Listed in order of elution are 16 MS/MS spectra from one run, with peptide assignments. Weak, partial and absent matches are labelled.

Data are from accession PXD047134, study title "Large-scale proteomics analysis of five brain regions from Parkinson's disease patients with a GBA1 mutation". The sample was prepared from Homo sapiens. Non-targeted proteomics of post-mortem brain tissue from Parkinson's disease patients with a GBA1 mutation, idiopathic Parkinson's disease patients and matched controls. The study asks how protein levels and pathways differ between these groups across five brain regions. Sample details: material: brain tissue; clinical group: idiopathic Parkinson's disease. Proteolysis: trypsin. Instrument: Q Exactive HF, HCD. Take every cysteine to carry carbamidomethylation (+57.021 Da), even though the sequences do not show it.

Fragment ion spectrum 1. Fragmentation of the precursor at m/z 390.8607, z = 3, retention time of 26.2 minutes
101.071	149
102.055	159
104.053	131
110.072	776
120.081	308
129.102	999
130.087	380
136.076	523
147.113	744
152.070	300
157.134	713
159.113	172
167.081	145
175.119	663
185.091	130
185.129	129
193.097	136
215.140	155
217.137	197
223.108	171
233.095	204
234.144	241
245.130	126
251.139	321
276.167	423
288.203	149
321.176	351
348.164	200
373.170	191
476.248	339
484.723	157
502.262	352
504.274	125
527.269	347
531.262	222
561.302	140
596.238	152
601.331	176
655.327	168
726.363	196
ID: ALEMAQHSQR
Conf.: confident, 99%
Peak labels:
ion	m/z
y1	175.119
y4	527.269
y5	655.327
y6	726.363
b2	185.129
y8-H2O(2+)	484.723
a2	157.134
Imm-Q	101.071
Imm-E	102.055
Imm-M	104.053
Imm-H	110.072

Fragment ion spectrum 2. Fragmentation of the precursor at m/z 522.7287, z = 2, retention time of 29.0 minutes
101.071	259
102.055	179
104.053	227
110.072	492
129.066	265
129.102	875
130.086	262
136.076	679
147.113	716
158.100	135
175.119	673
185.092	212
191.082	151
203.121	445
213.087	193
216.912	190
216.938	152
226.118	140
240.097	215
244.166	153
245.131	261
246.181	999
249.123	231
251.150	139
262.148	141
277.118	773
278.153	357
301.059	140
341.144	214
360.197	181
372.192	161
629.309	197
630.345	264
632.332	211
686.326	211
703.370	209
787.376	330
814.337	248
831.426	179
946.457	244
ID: MVYCESQK
Conf.: probable, 90%
Peak labels:
ion	m/z
y1	147.113
y6	814.337
y1-H2O	129.102
y1-NH3	130.086
a2	203.121
Imm-Q	101.071
Imm-E	102.055
Imm-M	104.053
Imm-Y	136.076

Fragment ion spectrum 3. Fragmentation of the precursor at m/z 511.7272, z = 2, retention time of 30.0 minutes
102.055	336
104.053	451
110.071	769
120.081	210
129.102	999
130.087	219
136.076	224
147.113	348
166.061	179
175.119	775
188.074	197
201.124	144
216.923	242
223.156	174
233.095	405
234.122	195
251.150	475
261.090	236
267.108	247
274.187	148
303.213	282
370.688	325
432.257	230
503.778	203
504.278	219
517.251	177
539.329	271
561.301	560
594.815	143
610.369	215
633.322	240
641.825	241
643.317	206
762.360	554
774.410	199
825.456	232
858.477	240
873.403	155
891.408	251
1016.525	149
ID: MEEETEVR
Conf.: confident, 99%
Peak labels:
ion	m/z
y1	175.119
y2	274.187
y4	504.278
y5	633.322
y6	762.360
y7	891.408
b2	261.090
a2	233.095
Imm-E	102.055
Imm-M	104.053

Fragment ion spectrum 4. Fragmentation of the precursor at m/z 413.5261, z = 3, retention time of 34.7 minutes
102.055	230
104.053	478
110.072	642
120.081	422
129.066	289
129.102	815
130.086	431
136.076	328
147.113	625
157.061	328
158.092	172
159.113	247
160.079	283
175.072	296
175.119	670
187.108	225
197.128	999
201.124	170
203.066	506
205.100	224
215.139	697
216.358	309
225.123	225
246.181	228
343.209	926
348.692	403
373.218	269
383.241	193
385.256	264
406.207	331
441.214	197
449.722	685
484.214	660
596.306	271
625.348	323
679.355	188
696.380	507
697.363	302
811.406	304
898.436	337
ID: LDESDDKNFR
Conf.: probable, 90%
Peak labels:
ion	m/z
y1	175.119
y5	679.355
y7(2+)	441.214
y1-NH3	158.092
a2	201.124
Imm-E	102.055
Imm-F	120.081
Probable second peptide in the scan: ELVSDANQHVK [z=3] - y1 147.113, y2 246.181, y3 383.241, y6 696.380, y7 811.406, y8 898.436

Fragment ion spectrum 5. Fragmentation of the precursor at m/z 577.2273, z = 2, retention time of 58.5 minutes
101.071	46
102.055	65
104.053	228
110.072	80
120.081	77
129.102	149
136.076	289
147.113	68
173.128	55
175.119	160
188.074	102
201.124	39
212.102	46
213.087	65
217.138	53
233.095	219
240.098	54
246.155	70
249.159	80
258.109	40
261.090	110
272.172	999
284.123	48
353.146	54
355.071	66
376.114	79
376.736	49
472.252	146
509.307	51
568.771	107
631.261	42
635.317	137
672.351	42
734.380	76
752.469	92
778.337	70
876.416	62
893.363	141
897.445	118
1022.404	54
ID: MEDFEDDPR
Conf.: confident, 99%
Peak labels:
ion	m/z
y1	175.119
y2	272.172
y6	778.337
y7	893.363
y8	1022.404
b2	261.090
b3	376.114
a2	233.095
internal-DP	213.087
Imm-E	102.055
Imm-M	104.053
Imm-F	120.081
Probable second peptide in the scan: QEYVYPEAR [z=2] - y2 246.155, b2 258.109, y4 472.252, y5 635.317, y6 734.380, y7 897.445

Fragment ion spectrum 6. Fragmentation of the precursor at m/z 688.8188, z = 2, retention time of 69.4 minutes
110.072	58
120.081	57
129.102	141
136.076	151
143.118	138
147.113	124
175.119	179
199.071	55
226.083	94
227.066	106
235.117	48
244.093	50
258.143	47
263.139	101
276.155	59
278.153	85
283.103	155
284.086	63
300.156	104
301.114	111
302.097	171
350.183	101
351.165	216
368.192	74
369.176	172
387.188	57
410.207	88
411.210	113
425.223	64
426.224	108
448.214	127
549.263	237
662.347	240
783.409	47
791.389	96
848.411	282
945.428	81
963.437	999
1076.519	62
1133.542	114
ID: GDAGEEEEKREK
Conf.: probable, 90%
Peak labels:
ion	m/z
y1	147.113
y2	276.155
y8	1076.519
y9	1133.542
b3	244.093
b4	301.114
y1-H2O	129.102
y2-H2O	258.143
b3-H2O	226.083
b4-H2O	283.103

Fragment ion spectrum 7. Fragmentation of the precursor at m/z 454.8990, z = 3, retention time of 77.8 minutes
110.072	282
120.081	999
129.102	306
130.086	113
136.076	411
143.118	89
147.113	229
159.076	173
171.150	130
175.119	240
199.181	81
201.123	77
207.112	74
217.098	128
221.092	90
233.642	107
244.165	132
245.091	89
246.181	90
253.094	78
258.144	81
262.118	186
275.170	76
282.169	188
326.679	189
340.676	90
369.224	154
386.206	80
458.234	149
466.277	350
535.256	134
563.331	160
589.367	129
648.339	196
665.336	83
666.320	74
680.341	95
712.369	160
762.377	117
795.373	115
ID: APSWEASAPPPPR
Conf.: probable, 90%
Peak labels:
ion	m/z
y1	175.119
y3	369.224
y4	466.277
y4(2+)	233.642
y5	563.331
y5(2+)	282.169

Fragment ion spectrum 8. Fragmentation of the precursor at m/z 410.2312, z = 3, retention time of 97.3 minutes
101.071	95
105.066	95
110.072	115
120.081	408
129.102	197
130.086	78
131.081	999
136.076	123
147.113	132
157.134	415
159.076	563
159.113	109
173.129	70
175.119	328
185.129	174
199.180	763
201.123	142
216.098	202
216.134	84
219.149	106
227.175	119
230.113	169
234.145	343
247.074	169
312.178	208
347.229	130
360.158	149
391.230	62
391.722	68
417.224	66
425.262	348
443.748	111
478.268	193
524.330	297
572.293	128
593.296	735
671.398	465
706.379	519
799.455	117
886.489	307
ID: SAALSQFVIHR
Conf.: confident, 99%
Peak labels:
ion	m/z
y1	175.119
y2	312.178
y3	425.262
y4	524.330
y5	671.398
y6	799.455
y7	886.489
y7(2+)	443.748
b2	159.076
b3	230.113
y6-NH3(2+)	391.722
a2	131.081
internal-AL-CO	157.134
internal-LS-CO	173.129
internal-AL	185.129
internal-LS	201.123
internal-SQ	216.098
Imm-Q	101.071
Imm-H	110.072
Imm-F	120.081

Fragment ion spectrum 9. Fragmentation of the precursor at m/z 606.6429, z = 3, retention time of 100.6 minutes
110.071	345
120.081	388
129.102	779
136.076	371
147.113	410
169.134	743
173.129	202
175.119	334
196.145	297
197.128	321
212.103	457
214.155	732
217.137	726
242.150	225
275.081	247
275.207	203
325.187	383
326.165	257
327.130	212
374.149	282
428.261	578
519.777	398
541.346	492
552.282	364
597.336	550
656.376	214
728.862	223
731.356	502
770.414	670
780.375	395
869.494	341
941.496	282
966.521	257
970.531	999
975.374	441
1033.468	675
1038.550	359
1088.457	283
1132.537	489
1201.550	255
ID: KYPYPMPPLPDEDKK
Conf.: probable, 90%
Peak labels:
ion	m/z
y1	147.113
y2	275.207
y6	731.356
y8	941.496
y9	1038.550
y9(2+)	519.777
b4	552.282
b6	780.375
y1-H2O	129.102
Imm-Y	136.076

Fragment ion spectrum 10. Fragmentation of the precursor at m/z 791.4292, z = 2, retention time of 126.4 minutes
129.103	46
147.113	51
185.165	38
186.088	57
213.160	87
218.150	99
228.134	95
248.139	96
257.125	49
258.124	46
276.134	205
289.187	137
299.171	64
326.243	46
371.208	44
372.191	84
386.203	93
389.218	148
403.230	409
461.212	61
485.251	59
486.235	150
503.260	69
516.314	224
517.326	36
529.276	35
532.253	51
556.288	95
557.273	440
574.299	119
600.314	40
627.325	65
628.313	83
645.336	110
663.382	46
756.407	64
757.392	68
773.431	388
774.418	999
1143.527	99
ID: LVLLGADEEEPQLR
Conf.: possible, 60%
Also possible: something else (possible, 40%)
Peak labels:
ion	m/z
y10	1143.527
b2	213.160
b3	326.243
a2	185.165

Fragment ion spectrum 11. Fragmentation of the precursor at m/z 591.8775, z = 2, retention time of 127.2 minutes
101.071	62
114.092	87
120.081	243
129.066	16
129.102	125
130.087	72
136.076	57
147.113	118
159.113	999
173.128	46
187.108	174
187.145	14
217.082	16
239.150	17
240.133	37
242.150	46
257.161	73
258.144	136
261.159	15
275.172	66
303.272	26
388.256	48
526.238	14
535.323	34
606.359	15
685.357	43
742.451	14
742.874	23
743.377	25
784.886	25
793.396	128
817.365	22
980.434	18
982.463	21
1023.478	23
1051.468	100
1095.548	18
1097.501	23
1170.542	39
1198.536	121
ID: QRRQLLLQK
Conf.: likely, 70%
Also possible: something else (unlikely, 30%)
Peak labels:
ion	m/z
y1	147.113
y2	275.172
y3	388.256
y1-H2O	129.102
y1-NH3	130.087
y2-H2O	257.161
y2-NH3	258.144
a1	101.071

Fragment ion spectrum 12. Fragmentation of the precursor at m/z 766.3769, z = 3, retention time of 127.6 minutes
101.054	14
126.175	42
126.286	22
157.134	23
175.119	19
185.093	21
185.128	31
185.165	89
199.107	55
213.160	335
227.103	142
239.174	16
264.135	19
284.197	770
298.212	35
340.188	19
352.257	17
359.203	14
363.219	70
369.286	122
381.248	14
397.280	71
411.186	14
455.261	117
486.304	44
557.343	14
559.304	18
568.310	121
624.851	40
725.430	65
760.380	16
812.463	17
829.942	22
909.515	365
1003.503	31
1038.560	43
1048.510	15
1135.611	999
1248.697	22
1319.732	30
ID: QYSMEGAPAAPFRPSQGFLSR
Conf.: possible, 60%
Also possible: something else (possible, 40%)
Peak labels:
ion	m/z
y1	175.119
y16(2+)	829.942
y19(2+)	1003.503
a2	264.135
p-H2O(3+)	760.380

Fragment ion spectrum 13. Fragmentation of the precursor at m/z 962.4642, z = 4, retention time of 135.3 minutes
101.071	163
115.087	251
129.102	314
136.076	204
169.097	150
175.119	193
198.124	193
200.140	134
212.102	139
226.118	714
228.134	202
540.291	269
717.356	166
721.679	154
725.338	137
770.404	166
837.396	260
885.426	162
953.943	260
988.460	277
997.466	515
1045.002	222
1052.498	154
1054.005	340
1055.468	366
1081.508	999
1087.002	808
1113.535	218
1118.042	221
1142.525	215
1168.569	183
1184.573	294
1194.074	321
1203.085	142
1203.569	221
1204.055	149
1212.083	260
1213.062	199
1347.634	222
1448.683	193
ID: SPSPTVHASSTPAVNIQPDVSGGWDWHAKPGGFGMGSK
Conf.: possible, 60%
Also possible: something else (possible, 40%)
Peak labels:
ion	m/z
y9	837.396
y21(2+)	1087.002
y28(2+)	1448.683
b11	1052.498
b15(2+)	717.356
y1-H2O	129.102
y22-NH3(2+)	1142.525
Imm-Q	101.071

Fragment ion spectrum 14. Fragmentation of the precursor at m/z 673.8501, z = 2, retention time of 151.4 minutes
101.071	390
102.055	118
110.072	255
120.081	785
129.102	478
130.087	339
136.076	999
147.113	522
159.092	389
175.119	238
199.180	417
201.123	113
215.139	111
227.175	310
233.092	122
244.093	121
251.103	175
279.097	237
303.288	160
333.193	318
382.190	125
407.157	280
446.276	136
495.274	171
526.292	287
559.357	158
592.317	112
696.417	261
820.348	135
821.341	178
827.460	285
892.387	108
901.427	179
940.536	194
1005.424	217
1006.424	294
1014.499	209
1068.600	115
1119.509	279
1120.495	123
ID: YDQLMHLLWK
Conf.: confident, 99%
Peak labels:
ion	m/z
y1	147.113
y2	333.193
y3	446.276
y4	559.357
y5	696.417
y6	827.460
y7	940.536
y8	1068.600
y9(2+)	592.317
b2	279.097
b3	407.157
b7	901.427
b8	1014.499
y1-H2O	129.102
y1-NH3	130.087
y8-NH3(2+)	526.292
a2	251.103
internal-LL-CO	199.180
internal-LL	227.175
internal-DQ	244.093
internal-LMH	382.190
internal-LMHL	495.274
Imm-Q	101.071
Imm-H	110.072
Imm-Y	136.076
Imm-W	159.092

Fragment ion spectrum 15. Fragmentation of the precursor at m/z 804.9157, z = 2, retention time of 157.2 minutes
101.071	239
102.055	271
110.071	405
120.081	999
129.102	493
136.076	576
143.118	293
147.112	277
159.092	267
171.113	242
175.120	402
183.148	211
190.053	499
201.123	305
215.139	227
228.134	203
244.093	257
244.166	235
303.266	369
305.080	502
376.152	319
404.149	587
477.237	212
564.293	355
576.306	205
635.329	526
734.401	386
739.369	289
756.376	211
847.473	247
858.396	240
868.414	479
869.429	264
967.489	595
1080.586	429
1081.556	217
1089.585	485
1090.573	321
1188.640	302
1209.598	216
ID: ATLNELVEYVSTNR
Conf.: confident, 99%
Peak labels:
ion	m/z
y1	175.120
y4	477.237
y5	576.306
y6	739.369
y7	868.414
y8	967.489
y9	1080.586
y10	1209.598
Imm-E	102.055
Imm-Y	136.076

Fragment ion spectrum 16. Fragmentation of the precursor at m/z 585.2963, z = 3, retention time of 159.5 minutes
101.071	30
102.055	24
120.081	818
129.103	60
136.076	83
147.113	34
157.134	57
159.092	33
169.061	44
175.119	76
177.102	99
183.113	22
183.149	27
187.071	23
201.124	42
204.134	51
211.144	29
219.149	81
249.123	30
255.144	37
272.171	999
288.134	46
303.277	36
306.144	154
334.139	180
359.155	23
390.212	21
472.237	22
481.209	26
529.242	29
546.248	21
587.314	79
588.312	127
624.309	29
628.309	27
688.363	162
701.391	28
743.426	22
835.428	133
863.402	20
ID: VFPLSCAVQQYAWGK
Conf.: probable, 90%
Peak labels:
ion	m/z
y1	147.113
y2	204.134
y3	390.212
y5	624.309
y1-H2O	129.103
y7-NH3	863.402
a2	219.149
internal-PLSCA	529.242
internal-PLSCAV	628.309
Imm-Q	101.071
Imm-F	120.081
Imm-Y	136.076
Imm-W	159.092